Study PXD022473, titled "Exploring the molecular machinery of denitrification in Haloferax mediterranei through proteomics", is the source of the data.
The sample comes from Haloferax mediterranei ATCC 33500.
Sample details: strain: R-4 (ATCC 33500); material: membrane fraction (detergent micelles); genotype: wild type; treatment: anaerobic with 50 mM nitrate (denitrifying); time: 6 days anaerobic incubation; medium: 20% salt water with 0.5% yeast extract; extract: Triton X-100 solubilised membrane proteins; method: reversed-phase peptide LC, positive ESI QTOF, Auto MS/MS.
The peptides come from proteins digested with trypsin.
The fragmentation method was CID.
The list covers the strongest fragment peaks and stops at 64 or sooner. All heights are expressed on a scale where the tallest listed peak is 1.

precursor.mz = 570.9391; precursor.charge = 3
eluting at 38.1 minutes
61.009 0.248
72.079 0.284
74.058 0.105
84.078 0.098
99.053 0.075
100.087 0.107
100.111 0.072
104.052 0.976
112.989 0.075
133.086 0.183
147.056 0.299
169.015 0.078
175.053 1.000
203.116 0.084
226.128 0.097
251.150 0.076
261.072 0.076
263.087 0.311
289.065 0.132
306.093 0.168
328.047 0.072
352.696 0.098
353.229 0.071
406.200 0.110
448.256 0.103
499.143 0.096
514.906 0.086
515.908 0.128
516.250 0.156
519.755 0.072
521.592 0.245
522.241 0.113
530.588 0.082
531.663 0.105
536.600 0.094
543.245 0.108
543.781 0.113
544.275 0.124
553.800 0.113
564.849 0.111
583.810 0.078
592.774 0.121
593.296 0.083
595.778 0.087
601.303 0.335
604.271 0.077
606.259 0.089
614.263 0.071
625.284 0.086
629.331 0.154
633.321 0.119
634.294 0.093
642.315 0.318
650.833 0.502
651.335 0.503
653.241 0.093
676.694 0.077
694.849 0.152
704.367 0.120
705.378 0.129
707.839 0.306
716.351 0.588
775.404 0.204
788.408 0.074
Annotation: no assignments
Match: none found
Observed mass: 1709.795 Da